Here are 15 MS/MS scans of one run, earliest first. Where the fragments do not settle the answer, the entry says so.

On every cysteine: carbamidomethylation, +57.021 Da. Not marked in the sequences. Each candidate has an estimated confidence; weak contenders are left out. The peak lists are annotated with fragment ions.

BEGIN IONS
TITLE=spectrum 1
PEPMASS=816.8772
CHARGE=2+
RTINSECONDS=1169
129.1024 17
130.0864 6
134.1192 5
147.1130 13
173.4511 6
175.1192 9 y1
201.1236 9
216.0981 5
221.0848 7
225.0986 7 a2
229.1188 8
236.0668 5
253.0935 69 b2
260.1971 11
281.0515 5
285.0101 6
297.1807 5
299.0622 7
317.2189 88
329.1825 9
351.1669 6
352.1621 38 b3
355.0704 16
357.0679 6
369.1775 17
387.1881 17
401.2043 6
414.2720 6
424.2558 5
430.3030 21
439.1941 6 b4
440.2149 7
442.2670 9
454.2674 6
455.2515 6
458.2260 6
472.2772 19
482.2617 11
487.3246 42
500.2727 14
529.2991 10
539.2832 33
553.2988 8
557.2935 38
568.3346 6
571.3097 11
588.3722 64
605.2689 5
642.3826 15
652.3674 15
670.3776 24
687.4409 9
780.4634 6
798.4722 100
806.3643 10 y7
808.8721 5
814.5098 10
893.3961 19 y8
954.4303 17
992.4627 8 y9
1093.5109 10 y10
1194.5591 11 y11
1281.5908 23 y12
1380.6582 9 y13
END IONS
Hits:
#1 DHVSTTVSPMCGVSR | very high
Modifications: only the fixed ones
Calculated monoisotopic mass: 1631.7396 Da
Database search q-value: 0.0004
Observed mass: 1631.740 Da

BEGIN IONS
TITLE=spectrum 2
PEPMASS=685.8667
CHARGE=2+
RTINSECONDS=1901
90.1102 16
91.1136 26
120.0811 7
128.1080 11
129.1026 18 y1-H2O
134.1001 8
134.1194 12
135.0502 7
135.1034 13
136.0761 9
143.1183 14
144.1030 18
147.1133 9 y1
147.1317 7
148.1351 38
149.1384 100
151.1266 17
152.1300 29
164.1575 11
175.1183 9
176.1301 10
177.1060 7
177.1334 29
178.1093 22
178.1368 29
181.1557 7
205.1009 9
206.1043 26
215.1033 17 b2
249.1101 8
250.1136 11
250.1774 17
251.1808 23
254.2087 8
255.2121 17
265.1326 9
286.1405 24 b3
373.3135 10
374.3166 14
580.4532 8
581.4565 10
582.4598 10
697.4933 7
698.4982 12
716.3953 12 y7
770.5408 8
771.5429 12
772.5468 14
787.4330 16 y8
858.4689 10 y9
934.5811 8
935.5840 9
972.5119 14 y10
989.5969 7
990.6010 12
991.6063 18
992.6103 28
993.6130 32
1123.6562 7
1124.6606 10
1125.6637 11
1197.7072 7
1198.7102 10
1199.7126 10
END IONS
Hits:
#1 VDALNAAGDNAVIK | high
Modifications: none
Calculated monoisotopic mass: 1369.7201 Da
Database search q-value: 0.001
Observed mass: 1369.719 Da

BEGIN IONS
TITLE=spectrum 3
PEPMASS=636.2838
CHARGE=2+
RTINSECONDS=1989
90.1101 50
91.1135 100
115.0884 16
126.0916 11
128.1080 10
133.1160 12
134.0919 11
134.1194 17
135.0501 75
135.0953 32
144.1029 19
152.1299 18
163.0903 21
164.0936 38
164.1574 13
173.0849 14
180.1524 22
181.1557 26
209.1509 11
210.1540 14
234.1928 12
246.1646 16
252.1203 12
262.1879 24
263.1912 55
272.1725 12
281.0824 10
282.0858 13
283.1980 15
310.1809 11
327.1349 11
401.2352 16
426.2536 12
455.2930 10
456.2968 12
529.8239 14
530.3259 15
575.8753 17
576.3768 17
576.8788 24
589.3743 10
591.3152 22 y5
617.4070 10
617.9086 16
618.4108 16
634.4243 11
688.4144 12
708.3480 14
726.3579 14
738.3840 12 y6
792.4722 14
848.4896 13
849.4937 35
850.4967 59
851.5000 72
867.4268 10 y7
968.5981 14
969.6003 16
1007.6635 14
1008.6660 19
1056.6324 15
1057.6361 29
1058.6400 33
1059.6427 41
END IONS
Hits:
#1 M(ox)EQEFPEAFK | high
Modifications: oxidation on M1
Calculated monoisotopic mass: 1270.5540 Da
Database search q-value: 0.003
Observed mass: 1270.553 Da

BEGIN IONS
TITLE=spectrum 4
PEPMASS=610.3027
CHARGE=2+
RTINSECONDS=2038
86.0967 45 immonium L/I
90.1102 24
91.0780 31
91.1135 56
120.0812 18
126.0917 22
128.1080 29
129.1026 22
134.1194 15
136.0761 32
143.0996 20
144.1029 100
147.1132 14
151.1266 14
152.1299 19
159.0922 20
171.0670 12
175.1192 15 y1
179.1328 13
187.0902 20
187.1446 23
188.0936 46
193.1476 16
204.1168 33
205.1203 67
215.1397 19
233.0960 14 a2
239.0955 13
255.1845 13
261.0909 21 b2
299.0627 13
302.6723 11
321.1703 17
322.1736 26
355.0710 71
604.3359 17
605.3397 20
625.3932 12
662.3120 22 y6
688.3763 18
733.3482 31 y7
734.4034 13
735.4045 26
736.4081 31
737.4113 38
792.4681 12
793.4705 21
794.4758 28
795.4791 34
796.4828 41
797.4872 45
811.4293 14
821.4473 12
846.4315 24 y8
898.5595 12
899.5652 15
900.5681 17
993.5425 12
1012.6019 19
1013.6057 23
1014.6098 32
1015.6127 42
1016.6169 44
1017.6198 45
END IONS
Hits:
#1 EMILASDVEGR | high
Modifications: none
Calculated monoisotopic mass: 1218.5914 Da
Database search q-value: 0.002
Observed mass: 1218.591 Da

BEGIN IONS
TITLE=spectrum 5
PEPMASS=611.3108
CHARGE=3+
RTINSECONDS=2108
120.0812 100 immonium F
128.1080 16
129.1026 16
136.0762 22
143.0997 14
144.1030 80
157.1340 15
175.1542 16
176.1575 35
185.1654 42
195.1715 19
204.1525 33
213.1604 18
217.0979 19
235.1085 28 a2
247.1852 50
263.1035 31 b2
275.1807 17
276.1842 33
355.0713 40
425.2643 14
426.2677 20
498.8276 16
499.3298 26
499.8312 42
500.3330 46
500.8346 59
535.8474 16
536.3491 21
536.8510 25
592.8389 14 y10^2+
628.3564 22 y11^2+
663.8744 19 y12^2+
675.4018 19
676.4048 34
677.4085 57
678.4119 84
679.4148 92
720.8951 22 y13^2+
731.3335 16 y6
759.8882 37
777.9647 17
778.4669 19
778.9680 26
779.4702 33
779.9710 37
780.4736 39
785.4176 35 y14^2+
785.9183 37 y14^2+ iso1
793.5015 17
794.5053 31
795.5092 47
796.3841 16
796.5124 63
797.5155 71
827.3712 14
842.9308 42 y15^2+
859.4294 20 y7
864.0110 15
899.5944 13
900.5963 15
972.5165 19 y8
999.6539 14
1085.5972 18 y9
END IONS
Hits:
#1 FDENAAVIIKDDQTPR | very high
Modifications: none
Calculated monoisotopic mass: 1830.9112 Da
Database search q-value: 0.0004
Observed mass: 1830.911 Da

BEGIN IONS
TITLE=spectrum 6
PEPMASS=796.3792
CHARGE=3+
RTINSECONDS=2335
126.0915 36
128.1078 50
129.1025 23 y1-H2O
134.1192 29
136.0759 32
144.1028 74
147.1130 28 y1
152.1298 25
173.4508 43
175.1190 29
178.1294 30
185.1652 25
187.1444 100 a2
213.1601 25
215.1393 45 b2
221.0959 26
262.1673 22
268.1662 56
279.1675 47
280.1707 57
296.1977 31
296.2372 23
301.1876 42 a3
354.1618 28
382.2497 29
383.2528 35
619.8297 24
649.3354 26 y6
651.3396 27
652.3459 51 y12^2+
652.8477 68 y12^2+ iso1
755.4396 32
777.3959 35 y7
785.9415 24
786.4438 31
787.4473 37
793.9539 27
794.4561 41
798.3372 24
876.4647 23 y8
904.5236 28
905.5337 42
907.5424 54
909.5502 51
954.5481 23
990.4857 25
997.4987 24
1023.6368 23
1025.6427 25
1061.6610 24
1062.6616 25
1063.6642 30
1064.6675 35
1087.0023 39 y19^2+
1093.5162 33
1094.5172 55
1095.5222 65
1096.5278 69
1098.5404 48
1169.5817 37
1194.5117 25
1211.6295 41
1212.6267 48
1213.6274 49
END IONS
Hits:
#1 TLNCQGCHIEALNVQGCTALK | high
Modifications: only the fixed ones
Calculated monoisotopic mass: 2386.1192 Da
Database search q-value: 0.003
Observed mass: 2386.116 Da

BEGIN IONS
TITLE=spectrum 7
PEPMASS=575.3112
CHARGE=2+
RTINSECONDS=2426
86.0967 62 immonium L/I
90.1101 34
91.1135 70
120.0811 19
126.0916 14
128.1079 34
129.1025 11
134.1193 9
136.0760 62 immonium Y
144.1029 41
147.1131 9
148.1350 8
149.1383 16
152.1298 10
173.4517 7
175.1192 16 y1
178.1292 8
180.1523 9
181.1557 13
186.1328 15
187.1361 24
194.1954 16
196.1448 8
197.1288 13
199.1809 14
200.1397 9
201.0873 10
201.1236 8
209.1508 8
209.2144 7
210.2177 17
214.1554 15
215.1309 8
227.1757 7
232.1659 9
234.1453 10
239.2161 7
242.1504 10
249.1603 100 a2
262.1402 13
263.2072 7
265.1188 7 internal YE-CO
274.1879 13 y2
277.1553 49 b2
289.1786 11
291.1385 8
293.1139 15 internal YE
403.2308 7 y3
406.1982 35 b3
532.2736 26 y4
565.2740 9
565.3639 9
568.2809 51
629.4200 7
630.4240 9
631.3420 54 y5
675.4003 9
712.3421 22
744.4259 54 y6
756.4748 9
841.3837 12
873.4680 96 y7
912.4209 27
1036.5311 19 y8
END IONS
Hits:
#1 IYEIVEEVR | very high
Modifications: none
Calculated monoisotopic mass: 1148.6077 Da
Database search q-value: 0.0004
Observed mass: 1148.608 Da

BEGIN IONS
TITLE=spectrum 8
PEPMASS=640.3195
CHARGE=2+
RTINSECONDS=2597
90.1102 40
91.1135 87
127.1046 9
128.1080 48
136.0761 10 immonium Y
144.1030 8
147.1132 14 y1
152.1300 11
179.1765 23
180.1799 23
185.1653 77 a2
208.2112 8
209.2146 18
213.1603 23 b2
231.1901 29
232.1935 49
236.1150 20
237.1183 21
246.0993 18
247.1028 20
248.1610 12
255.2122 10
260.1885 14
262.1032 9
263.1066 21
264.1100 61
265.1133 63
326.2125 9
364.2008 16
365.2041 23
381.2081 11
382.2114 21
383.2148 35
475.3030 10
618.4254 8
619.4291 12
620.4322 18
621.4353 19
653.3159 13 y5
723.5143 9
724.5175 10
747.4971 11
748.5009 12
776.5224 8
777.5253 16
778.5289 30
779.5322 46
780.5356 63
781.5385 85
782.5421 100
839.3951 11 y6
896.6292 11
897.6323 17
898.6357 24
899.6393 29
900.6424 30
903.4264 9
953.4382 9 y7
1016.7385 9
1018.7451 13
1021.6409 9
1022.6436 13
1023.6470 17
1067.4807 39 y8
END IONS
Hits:
#1 LVNNWDEYVK | high
Modifications: none
Calculated monoisotopic mass: 1278.6245 Da
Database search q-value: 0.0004
Observed mass: 1278.624 Da

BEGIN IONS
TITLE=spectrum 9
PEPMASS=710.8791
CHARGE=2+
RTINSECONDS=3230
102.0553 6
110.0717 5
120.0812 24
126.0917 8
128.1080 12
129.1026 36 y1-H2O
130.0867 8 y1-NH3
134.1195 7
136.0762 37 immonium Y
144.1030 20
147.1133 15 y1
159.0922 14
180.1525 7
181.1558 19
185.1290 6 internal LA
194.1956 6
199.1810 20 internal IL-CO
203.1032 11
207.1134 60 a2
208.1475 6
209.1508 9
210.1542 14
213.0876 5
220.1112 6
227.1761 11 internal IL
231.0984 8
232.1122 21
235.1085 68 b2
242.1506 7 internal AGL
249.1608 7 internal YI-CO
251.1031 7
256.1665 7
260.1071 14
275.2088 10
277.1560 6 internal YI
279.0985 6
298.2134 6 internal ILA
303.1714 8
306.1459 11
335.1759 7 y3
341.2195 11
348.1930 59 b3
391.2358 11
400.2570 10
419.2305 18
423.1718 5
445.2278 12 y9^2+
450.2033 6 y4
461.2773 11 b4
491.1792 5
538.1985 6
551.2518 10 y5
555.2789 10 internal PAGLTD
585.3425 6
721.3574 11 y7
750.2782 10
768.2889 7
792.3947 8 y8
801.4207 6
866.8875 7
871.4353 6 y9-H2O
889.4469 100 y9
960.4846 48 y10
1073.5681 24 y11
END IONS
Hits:
#1 AYILAPAGLTDGMK | very high
Modifications: none
Calculated monoisotopic mass: 1419.7432 Da
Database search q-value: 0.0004
Observed mass: 1419.744 Da

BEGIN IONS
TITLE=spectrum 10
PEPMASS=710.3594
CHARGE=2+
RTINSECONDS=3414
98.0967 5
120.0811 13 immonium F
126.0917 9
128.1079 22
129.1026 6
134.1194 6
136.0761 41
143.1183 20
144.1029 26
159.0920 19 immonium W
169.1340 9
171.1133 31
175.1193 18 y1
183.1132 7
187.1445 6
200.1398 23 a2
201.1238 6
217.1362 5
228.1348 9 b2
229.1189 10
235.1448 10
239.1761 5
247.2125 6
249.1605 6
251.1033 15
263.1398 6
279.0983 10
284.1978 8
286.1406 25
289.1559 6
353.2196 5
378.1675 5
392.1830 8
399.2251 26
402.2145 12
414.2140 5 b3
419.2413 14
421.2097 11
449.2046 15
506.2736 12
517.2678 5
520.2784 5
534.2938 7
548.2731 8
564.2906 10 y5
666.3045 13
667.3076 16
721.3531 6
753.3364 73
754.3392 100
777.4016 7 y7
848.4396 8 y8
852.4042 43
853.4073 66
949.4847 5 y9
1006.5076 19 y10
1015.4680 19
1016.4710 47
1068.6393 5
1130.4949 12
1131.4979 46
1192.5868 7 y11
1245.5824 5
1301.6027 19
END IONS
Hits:
#1 NLWGTANVFGNAR | high
Modifications: none
Calculated monoisotopic mass: 1418.7055 Da
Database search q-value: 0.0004
Observed mass: 1418.704 Da

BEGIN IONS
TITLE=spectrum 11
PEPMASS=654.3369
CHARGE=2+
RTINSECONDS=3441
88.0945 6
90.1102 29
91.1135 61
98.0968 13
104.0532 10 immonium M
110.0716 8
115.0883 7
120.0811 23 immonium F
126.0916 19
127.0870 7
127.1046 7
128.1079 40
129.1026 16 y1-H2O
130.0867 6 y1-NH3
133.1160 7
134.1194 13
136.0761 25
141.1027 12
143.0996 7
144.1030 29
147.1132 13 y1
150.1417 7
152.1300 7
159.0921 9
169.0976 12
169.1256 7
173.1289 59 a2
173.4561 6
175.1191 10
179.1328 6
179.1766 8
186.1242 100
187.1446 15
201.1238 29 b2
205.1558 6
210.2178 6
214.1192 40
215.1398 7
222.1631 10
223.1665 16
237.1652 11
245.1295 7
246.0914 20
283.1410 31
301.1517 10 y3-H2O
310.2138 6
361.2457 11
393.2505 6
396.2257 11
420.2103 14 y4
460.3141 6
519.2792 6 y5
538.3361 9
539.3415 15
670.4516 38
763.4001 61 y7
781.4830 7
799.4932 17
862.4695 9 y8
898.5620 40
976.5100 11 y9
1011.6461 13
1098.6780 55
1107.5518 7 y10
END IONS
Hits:
#1 SLMNVPFVTGDK | very high
Modifications: none
Calculated monoisotopic mass: 1306.6591 Da
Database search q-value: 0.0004
Observed mass: 1306.659 Da

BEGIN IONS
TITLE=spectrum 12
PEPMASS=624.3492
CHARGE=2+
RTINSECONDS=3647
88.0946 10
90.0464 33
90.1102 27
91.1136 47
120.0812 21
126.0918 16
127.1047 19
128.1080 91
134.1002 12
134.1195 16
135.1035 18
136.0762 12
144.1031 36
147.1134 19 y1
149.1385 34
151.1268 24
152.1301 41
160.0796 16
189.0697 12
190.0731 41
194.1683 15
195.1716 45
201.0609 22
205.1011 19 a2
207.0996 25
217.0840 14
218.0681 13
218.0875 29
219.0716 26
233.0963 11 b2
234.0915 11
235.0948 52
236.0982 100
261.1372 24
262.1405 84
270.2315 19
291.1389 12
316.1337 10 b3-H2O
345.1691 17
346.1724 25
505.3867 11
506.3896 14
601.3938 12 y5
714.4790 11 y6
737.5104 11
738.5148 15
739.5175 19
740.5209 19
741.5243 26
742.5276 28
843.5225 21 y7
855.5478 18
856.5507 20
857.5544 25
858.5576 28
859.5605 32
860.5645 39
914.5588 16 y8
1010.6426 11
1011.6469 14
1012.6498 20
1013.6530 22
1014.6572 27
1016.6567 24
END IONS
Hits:
#1 MTTAEIIEVIK | high
Modifications: none
Calculated monoisotopic mass: 1246.6843 Da
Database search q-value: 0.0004
Observed mass: 1246.684 Da

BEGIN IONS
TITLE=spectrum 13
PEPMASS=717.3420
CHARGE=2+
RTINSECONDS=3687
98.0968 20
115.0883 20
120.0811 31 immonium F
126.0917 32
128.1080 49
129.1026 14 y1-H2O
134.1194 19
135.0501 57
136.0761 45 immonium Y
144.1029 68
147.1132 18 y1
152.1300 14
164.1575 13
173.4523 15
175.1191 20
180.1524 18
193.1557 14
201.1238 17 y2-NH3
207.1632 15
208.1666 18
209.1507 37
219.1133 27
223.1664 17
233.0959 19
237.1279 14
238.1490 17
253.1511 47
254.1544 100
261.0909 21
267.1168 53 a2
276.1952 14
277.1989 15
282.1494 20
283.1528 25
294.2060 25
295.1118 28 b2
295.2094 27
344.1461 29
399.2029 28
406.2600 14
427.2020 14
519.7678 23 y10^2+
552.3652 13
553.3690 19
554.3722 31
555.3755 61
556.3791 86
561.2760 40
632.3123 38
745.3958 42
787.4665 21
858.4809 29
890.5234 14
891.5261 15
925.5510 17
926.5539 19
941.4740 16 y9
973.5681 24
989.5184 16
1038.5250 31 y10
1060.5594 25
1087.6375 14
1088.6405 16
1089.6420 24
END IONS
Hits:
#1 YMTPGGIFDAYAK | high
Modifications: none
Calculated monoisotopic mass: 1432.6697 Da
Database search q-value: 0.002
Observed mass: 1432.669 Da
Looks chimeric with: EMLAMILAGGQGSR (2+), giving 175.12 y1, 261.09 b2, 561.28 y6, 632.31 y7, 745.40 y8, 858.48 y9, 989.52 y10, 1060.56 y11

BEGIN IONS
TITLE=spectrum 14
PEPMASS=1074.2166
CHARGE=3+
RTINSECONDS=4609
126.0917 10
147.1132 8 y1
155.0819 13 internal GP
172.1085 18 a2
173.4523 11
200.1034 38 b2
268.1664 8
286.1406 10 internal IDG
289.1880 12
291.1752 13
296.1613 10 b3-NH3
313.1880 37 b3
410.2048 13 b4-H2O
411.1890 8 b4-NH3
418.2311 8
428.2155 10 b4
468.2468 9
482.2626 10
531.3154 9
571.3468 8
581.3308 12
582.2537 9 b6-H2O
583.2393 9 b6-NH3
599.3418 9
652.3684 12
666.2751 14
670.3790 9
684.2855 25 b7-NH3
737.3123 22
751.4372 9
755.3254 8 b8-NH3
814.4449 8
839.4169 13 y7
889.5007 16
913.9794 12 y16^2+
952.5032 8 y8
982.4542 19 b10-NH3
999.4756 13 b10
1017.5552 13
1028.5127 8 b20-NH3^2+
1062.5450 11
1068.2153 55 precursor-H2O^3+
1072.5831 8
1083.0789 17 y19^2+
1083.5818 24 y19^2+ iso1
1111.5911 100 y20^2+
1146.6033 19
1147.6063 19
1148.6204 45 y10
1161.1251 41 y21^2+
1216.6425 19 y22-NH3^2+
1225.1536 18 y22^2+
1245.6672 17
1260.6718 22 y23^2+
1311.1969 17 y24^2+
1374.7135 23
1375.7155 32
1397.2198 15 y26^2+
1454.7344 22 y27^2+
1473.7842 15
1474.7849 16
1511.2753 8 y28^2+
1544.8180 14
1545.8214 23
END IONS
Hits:
#1 QAIDGDTAQVGPQIAEHLDLPVISYAEELK | high
Modifications: none
Calculated monoisotopic mass: 3219.6299 Da
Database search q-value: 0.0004
Observed mass: 3219.628 Da

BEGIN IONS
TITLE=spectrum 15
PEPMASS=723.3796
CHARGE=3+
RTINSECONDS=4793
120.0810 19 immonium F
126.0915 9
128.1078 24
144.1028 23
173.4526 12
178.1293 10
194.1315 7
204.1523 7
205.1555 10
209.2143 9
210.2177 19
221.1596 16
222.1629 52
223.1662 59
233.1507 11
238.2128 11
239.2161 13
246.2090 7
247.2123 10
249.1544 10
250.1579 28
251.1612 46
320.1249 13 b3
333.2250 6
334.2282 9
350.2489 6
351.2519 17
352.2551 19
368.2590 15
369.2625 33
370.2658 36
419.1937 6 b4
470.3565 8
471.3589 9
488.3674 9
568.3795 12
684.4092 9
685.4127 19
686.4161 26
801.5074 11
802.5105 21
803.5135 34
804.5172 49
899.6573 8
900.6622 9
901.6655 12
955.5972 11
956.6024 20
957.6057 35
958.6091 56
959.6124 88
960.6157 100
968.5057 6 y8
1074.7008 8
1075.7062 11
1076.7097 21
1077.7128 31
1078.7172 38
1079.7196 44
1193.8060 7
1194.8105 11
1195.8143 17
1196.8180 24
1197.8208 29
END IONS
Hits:
#1 DGFVIGEGAAALVLEELEHAK | low
Observed mass: 2167.117 Da

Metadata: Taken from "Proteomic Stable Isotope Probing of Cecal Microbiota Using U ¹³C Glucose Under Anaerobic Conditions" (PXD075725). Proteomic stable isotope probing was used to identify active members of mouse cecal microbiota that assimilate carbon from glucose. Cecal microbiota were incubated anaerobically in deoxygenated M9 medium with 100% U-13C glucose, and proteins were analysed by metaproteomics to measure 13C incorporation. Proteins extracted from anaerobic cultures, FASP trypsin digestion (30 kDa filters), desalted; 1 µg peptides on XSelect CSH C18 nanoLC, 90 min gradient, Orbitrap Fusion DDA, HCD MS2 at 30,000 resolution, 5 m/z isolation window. Enzyme: trypsin. Fragmentation was carried out by HCD, with Orbitrap Fusion Lumos as the instrument.